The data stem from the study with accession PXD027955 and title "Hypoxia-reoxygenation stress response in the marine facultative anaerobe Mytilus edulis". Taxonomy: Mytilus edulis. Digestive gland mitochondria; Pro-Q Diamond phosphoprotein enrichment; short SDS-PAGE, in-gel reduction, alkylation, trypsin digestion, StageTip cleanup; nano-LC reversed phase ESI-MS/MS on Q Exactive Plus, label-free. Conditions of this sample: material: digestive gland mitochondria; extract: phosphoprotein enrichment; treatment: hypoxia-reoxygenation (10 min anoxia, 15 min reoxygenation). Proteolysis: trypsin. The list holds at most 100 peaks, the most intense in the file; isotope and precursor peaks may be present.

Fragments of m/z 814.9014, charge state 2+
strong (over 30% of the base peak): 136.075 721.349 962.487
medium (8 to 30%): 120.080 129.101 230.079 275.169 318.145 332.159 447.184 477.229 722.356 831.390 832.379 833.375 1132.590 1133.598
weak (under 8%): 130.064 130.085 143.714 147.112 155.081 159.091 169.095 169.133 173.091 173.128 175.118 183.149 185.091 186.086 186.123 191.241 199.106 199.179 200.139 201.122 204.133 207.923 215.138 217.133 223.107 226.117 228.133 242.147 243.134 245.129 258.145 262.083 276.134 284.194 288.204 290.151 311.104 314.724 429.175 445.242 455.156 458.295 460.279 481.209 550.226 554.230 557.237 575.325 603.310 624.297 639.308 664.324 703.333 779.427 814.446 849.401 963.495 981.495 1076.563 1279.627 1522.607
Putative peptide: VSYM(ox)GILQPFSDAGK [99%]
PTMs: oxidation on M4 | Monoisotopic mass: 1627.7916 Da | Mass error: -2.1 ppm | Bond coverage: 11 of 14 | Observed mass: 1627.788 Da
Ion assignments: 147.112 (y1); 204.133 (y2); 275.169 (y3); 477.229 (y5); 624.297 (y6); 721.349 (y7); 849.401 (y8); 962.487 (y9); 1132.590 (y11); 1279.627 (y12); 554.230 (b5); 129.101 (y1-18); 130.085 (y1-17); 186.123 (y2-18); 258.145 (y3-17); 703.333 (y7-18); 831.390 (y8-18); 832.379 (y8-17); 169.095 (b2-18); 332.159 (b3-18); 603.310 (b6-64); 217.133 (int. PF-28); 226.117 (int. QP); 242.147 (int. LQ); 245.129 (int. PF); 284.194 (int. GIL); 311.104 (int. YM(ox)); 318.145 (int. M(ox)GI); 447.184 (int. PFSD); 455.156 (int. SYM(ox)G); 481.209 (int. YM(ox)GI); 120.080 (imm(F)); 136.075 (imm(Y)); 722.356 (y7 13C); 833.375 (y8-17 13C); 963.495 (y9 13C); 1133.598 (y11 13C)